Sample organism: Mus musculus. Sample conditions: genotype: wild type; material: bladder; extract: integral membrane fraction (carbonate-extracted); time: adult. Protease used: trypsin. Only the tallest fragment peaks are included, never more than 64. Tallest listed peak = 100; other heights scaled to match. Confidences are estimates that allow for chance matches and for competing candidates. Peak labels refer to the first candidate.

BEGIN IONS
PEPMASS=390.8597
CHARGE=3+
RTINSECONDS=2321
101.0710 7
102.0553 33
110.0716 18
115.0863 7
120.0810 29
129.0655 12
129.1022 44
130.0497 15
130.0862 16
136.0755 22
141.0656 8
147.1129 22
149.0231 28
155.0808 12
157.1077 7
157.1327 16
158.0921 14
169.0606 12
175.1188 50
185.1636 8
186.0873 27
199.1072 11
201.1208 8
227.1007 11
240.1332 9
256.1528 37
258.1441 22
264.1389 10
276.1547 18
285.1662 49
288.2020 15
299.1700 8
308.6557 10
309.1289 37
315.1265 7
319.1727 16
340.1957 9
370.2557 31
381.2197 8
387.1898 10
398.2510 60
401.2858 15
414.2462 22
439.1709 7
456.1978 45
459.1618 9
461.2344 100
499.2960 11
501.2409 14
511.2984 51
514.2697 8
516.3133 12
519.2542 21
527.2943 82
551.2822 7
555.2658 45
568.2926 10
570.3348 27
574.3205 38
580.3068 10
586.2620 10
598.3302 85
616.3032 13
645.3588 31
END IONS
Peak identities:
  175.1188 y1
  319.1727 y3
  519.2542 y5
  616.3032 y6
  308.6557 y6++
  309.1289 b2
  456.1978 b3
  555.2658 b4
  157.1077 y1-H2O
  158.0921 y1-NH3
  501.2409 y5-H2O
  439.1709 b3-NH3
  102.0553 imm(E)
  110.0716 imm(H)
  120.0810 imm(F)
Proposed peptide: NH[Carbamidomethyl]FVPEAGSR [60%]; alternatively [Carbamidomethyl]-NHFVPEAGSR [10%]
The doubt is over which residue is modified.